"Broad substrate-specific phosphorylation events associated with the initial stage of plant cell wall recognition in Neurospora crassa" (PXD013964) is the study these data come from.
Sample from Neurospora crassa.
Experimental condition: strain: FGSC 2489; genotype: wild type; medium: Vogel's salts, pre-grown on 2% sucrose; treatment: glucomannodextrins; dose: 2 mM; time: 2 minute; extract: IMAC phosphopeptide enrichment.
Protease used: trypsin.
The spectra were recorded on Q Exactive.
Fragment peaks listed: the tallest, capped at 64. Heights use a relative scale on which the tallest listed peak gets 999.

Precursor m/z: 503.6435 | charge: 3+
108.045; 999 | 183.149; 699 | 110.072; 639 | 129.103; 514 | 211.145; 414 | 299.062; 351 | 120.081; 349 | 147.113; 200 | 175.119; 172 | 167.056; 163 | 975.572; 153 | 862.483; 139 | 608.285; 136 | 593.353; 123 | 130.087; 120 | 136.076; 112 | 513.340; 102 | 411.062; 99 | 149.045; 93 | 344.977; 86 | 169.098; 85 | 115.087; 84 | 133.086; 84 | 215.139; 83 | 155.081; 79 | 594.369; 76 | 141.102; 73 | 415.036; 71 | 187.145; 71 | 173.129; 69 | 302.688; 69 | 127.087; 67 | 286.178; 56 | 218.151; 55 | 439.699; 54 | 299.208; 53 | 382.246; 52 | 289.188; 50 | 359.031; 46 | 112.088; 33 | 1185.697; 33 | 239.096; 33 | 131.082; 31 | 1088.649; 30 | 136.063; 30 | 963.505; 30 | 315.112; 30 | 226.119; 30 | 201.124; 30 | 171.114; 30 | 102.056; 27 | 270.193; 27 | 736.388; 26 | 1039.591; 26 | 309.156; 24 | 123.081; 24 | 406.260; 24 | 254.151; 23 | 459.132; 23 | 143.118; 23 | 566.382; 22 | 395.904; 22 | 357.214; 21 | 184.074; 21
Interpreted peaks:
m/z 102.056: immonium E
m/z 112.088: immonium R-NH3
m/z 120.081: immonium F
m/z 129.103: y1-H2O
m/z 130.087: y1-NH3
m/z 147.113: y1
m/z 183.149: a2
m/z 211.145: b2
m/z 395.904: y10^3
m/z 593.353: y10^2
m/z 862.483: y7
m/z 975.572: y8
m/z 1088.649: y9
m/z 1185.697: y10
Top hit: LPLPLISERPFVK, 99%
Modified residues: none
Molecular formula: C73H121N17O17
Calculated monoisotopic mass: 1507.9126 Da
Intensity explained: 38%
Cleavages seen: 6 of 12
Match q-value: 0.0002
Observed mass: 1507.909 Da
Residues whose order the peaks leave open: L1-P2, S7-V12